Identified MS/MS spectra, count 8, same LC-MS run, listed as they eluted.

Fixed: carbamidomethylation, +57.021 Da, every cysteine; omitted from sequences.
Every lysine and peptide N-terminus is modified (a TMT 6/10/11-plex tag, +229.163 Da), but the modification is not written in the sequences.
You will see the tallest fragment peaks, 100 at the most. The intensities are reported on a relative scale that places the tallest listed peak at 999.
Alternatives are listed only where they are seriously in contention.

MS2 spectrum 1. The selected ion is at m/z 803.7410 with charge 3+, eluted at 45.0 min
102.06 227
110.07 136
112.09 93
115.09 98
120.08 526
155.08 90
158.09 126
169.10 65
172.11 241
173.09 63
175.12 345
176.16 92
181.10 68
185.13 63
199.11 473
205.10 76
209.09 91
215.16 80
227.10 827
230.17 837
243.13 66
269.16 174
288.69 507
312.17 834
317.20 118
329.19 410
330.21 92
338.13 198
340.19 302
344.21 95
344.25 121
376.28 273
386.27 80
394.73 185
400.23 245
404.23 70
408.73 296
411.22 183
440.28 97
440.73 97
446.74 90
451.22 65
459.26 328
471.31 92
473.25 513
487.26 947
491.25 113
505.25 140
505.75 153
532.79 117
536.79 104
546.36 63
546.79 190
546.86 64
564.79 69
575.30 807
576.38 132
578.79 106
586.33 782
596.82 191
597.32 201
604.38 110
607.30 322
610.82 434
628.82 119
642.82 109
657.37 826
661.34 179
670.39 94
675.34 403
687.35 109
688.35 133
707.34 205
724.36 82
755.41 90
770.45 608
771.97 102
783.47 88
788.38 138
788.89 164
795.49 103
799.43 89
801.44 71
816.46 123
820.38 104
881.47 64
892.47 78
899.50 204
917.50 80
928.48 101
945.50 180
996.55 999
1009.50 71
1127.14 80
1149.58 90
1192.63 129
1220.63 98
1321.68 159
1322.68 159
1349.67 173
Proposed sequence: RAFM[+15.9949]EEFGAEPELAVSAPGR
P(correct): 99%
From protein: Galactokinase (Galk1, Q9R0N0)
Fragment ions: y1 at 175.12, y3 at 329.19, y4 at 400.23, y5 at 487.26, y6 at 586.33, y7 at 657.37, y8 at 770.45, y9 at 899.50, y10 at 996.55, b1 at 386.27, b5(2+) at 440.73, b6 at 1009.50, b6(2+) at 505.25, b7(2+) at 578.79, b8(2+) at 607.30, b9(2+) at 642.82, b10(2+) at 707.34, b12(2+) at 820.38, y1-NH3 at 158.09, y3-NH3 at 312.17, b2-NH3 at 440.28, b5-CH4SO at 816.46, b6-CH4SO at 945.50, b8-CH4SO at 1149.58, b9-CH4SO at 1220.63, b10-CH4SO at 1349.67, a3 at 576.38, internal-PEL at 340.19, internal-PELA at 411.22, internal-PELAVS at 597.32, imm(E) at 102.06, imm(R-NH3) at 112.09, imm(F) at 120.08, whole tag at 230.17, b6(2+) isotope at 505.75

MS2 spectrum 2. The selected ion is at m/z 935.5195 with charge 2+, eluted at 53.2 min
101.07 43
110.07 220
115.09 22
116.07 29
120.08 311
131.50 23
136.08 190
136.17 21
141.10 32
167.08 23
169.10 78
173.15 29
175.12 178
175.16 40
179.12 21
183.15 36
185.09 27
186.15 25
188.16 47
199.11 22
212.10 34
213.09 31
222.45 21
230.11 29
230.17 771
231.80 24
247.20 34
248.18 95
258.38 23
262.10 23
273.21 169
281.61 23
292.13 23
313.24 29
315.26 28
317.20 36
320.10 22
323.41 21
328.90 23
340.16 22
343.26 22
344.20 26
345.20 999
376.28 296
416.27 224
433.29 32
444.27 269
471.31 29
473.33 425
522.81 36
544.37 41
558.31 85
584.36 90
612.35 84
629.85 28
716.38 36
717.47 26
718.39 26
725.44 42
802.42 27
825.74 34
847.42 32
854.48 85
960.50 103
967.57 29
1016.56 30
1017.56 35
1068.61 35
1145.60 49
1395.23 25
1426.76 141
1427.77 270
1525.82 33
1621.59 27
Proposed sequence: DVPALEITHTFLER
P(correct): 99%
From protein: Amine oxidase [flavin-containing] A (Maoa, Q64133)
Fragment ions: y1 at 175.12, y6 at 802.42, y8 at 1016.56, y9 at 1145.60, y10(2+) at 629.85, y12 at 1426.76, y13 at 1525.82, b1 at 345.20, b2 at 444.27, b4 at 612.35, b5 at 725.44, b6 at 854.48, b7 at 967.57, b8 at 1068.61, b11-H2O(2+) at 718.39, a1 at 317.20, a2 at 416.27, a4 at 584.36, internal-PA-CO at 141.10, internal-PA at 169.10, internal-THT at 340.16, imm(H) at 110.07, imm(F) at 120.08, whole tag at 230.17, y8 isotope at 1017.56

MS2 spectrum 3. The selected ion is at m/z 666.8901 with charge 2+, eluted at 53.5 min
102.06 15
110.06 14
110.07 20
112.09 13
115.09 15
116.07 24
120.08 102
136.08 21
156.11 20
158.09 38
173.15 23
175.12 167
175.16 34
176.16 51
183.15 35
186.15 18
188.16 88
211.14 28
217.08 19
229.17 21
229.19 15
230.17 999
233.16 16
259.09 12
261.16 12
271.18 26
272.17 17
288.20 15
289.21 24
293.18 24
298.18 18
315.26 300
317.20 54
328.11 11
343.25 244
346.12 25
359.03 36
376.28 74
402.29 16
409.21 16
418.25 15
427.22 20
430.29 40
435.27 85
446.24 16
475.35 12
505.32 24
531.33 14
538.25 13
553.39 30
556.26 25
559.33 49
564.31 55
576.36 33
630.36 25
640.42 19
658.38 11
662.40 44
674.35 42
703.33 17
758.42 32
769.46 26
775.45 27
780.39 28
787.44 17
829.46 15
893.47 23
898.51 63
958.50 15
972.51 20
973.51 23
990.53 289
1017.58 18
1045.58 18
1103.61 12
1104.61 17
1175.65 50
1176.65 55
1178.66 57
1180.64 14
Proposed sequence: IPLSEEFLR
P(correct): 99%
From protein: Aldehyde oxidase 1 (Aox1, O54754)
Fragment ions: y1 at 175.12, y2 at 288.20, y3 at 435.27, y4 at 564.31, y6 at 780.39, y7 at 893.47, y8 at 990.53, b1 at 343.25, b3 at 553.39, b4 at 640.42, b5 at 769.46, b6 at 898.51, b7 at 1045.58, y1-NH3 at 158.09, y2-NH3 at 271.18, y3-NH3 at 418.25, y8-H2O at 972.51, y8-NH3 at 973.51, a1 at 315.26, internal-PLS at 298.18, internal-SEE-H2O at 328.11, internal-SEE at 346.12, internal-PLSE at 427.22, internal-PLSEE at 556.26, internal-PLSEEF at 703.33, imm(E) at 102.06, imm(R-NH3) at 112.09, imm(F) at 120.08, whole tag at 230.17
Likely co-fragmented peptide: SLEAQAEK (2+), giving y1 at 376.28, b2 at 430.29, y2 at 505.32, b3 at 559.33, y3 at 576.36, b4 at 630.36, b5 at 758.42, y5 at 775.45, b6 at 829.46, b7 at 958.50, y7 at 1017.58

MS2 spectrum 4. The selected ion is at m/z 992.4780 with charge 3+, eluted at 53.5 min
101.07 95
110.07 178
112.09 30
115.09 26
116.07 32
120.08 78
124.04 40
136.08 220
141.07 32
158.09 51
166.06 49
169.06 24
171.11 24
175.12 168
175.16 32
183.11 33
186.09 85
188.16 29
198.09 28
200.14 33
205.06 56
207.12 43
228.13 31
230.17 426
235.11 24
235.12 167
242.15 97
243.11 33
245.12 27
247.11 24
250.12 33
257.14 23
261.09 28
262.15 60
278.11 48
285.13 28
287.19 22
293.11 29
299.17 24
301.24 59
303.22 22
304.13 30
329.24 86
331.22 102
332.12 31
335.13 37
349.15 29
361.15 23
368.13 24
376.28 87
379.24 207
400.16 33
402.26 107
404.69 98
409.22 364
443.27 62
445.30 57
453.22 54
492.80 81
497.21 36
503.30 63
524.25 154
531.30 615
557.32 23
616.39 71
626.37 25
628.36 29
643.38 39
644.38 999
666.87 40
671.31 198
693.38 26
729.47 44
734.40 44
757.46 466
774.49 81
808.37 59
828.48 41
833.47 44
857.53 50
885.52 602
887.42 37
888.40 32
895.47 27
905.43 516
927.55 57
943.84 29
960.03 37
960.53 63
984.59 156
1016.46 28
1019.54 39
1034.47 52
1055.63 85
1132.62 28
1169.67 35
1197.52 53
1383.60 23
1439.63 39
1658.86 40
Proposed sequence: TAELLQVANYGM[+15.9949]GGQYEPHFDFSR
P(correct): 99%
From protein: Prolyl 4-hydroxylase subunit alpha-2 (P4ha2, Q60716)
Fragment ions: y1 at 175.12, y2 at 262.15, y3 at 409.22, y4 at 524.25, y5 at 671.31, y6 at 808.37, y6(2+) at 404.69, y7 at 905.43, y7(2+) at 453.22, y8 at 1034.47, y9 at 1197.52, y12 at 1439.63, b1 at 331.22, b2 at 402.26, b3 at 531.30, b4 at 644.38, b5 at 757.46, b6 at 885.52, b7 at 984.59, b8 at 1055.63, b9 at 1169.67, y1-NH3 at 158.09, y2-NH3 at 245.12, y7-H2O at 887.42, y7-NH3 at 888.40, y8-H2O at 1016.46, b4-H2O at 626.37, a1 at 303.22, a3 at 503.30, a4 at 616.39, a5 at 729.47, a6 at 857.53, internal-VA at 171.11, internal-AN at 186.09, internal-QV-CO at 200.14, internal-GM[+15.9949] at 205.06, internal-PH-CO at 207.12, internal-QV at 228.13, internal-FS at 235.11, internal-PH at 235.12, internal-LQ at 242.15, internal-GGQ at 243.11, internal-NY-CO at 250.12, internal-HF-CO at 257.14, internal-NY at 278.11, internal-HF at 285.13, internal-YE at 293.11, internal-QVA at 299.17, internal-NYG at 335.13, internal-ANY at 349.15, internal-YGM[+15.9949] at 368.13, internal-HFD at 400.16, internal-PHFD at 497.21, imm(Q) at 101.07, imm(H) at 110.07, imm(R-NH3) at 112.09, imm(F) at 120.08, imm(Y) at 136.08, whole tag at 230.17

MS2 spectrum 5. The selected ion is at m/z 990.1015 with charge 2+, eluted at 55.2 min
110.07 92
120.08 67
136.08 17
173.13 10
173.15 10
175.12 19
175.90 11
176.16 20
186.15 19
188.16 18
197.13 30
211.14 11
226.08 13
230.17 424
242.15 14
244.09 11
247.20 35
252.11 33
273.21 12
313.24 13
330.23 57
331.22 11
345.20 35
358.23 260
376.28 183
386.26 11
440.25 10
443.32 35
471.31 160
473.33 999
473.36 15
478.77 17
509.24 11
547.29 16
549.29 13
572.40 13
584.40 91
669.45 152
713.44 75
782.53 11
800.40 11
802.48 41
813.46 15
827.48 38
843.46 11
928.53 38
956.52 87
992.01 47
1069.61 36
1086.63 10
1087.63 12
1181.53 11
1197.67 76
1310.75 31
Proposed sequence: QILENELQIPVPK
P(correct): 99%
From protein: FAS-associated factor 1 (Faf1, P54731)
Fragment ions: y1 at 376.28, y2 at 473.33, y3 at 572.40, y4 at 669.45, y5 at 782.53, b1 at 358.23, b2 at 471.31, b3 at 584.40, b4 at 713.44, b5 at 827.48, b6 at 956.52, b7 at 1069.61, b8 at 1197.67, b9 at 1310.75, y12-H2O(2+) at 802.48, a1 at 330.23, a2 at 443.32, a6 at 928.53, internal-PV at 197.13, internal-IP at 211.14, internal-EN-H2O at 226.08, internal-LQ at 242.15, internal-EN at 244.09, whole tag at 230.17

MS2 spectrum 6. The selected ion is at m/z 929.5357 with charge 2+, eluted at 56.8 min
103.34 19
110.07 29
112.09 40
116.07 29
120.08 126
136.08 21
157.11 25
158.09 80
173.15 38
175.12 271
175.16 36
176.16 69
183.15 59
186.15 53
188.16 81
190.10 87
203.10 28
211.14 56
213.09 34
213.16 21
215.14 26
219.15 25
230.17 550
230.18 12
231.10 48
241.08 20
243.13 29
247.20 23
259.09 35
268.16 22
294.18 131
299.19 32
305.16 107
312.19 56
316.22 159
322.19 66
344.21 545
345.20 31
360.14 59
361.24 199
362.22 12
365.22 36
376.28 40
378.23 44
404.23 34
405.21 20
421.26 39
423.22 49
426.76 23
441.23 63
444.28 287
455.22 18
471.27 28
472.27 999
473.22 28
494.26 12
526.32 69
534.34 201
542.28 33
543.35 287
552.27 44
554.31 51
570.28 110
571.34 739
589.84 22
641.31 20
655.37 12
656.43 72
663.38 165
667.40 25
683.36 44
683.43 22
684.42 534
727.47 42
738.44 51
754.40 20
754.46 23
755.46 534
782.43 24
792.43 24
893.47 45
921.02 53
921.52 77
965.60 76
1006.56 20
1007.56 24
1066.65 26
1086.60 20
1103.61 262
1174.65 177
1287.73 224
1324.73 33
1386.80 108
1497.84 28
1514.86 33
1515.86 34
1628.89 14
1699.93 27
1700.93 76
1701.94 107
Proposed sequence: NQVIAPLTEELVFR
P(correct): 99%
From protein: CAAX prenyl protease 2 (Rce1, P57791)
Fragment ions: y1 at 175.12, y2 at 322.19, y3 at 421.26, y4 at 534.34, y5 at 663.38, y6 at 792.43, y7 at 893.47, y8 at 1006.56, y9 at 1103.61, y10 at 1174.65, y11 at 1287.73, y12 at 1386.80, y13 at 1514.86, b1 at 344.21, b2 at 472.27, b3 at 571.34, b4 at 684.42, b5 at 755.46, b7 at 965.60, b8 at 1066.65, b10 at 1324.73, y1-H2O at 157.11, y1-NH3 at 158.09, y2-NH3 at 305.16, y3-NH3 at 404.23, y13-NH3 at 1497.84, b3-NH3 at 554.31, b4-NH3 at 667.40, b5-NH3 at 738.44, a1 at 316.22, a2 at 444.28, a3 at 543.35, a4 at 656.43, a5 at 727.47, p-NH3(2+) at 921.02, internal-PL-CO at 183.15, internal-TE-CO at 203.10, internal-PL at 211.14, internal-TE-H2O at 213.09, internal-VI at 213.16, internal-LT at 215.14, internal-TE at 231.10, internal-EE-H2O at 241.08, internal-EL at 243.13, internal-EE at 259.09, internal-PLT-H2O at 294.18, internal-PLT at 312.19, internal-TEE at 360.14, internal-PLTE at 441.23, internal-LTEE at 473.22, internal-PLTEE at 570.28, internal-PLTEEL at 683.36, imm(R-NH3) at 112.09, imm(F) at 120.08, whole tag at 230.17, p-NH3(2+) isotope at 921.52, y8 isotope at 1007.56, y13 isotope at 1515.86

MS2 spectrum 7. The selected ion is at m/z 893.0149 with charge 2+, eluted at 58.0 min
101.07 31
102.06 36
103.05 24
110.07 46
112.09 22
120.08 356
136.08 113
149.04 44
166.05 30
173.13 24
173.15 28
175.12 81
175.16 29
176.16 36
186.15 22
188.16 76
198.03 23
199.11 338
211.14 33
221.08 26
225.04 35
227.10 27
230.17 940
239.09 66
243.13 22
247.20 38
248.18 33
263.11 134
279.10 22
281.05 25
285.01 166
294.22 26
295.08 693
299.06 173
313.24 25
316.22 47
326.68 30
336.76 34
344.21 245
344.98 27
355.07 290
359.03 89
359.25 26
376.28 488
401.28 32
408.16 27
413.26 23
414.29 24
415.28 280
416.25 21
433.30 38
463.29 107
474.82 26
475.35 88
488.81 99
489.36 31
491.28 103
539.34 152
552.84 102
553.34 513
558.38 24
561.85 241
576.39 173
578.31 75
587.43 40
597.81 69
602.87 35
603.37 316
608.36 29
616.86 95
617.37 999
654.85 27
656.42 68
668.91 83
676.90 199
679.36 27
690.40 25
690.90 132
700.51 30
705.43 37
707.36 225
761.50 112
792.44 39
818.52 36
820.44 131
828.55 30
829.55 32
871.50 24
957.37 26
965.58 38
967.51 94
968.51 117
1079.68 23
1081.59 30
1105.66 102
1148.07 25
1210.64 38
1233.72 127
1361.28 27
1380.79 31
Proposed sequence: NFSELFLETVK
P(correct): 99%
Fragment ions: y1 at 376.28, y2 at 475.35, y3 at 576.39, y4 at 705.43, y5 at 818.52, b1 at 344.21, b2 at 491.28, b3 at 578.31, b4 at 707.36, b5 at 820.44, b6 at 967.51, y1-NH3 at 359.25, y3-H2O at 558.38, a1 at 316.22, a2 at 463.29, a4 at 679.36, a5 at 792.44, imm(E) at 102.06, imm(F) at 120.08, whole tag at 230.17

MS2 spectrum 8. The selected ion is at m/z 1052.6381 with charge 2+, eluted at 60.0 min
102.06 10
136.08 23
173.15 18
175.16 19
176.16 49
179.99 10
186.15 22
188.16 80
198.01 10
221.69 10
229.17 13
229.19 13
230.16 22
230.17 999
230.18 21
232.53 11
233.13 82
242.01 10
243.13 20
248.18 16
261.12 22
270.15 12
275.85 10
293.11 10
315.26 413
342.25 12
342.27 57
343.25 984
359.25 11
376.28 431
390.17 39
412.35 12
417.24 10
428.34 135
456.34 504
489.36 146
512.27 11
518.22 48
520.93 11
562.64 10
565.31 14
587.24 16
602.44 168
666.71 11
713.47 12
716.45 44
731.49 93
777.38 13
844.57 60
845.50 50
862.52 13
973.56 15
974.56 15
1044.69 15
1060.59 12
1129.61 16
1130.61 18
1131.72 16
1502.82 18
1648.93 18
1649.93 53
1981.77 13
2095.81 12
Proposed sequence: LLPYEQSSLLELIK
P(correct): 99%
From protein: WASH complex subunit 4 (Washc4, Q3UMB9)
Fragment ions: y1 at 376.28, y2 at 489.36, y3 at 602.44, y4 at 731.49, y5 at 844.57, y7 at 1044.69, y8 at 1131.72, y12 at 1648.93, b1 at 343.25, b2 at 456.34, b4 at 716.45, b5 at 845.50, b6 at 973.56, b7 at 1060.59, b11 at 1502.82, y1-NH3 at 359.25, y4-H2O at 713.47, b8-H2O at 1129.61, a1 at 315.26, a2 at 428.34, internal-PY-CO at 233.13, internal-LE at 243.13, internal-PY at 261.12, internal-YE at 293.11, internal-PYE at 390.17, internal-PYEQ at 518.22, imm(E) at 102.06, imm(Y) at 136.08, whole tag at 230.17, b6 isotope at 974.56, b8-H2O isotope at 1130.61

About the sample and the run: Material from Mus musculus was analysed. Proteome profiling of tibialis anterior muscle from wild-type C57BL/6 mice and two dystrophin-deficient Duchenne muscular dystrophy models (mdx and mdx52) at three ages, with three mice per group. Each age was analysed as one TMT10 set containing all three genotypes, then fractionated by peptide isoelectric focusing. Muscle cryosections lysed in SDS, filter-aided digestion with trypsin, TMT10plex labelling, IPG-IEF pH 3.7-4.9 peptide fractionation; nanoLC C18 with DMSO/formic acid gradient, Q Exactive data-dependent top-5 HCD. Sample details: strain: C57BL/6 background; material: tibialis anterior muscle; health: mixed: healthy and Duchenne muscular dystrophy models; multiplexed genotypes: wild type, mdx, mdx52 (3 mice each); fraction: IEF fraction 53. enzyme=trypsin. These are HCD spectra acquired on Q Exactive.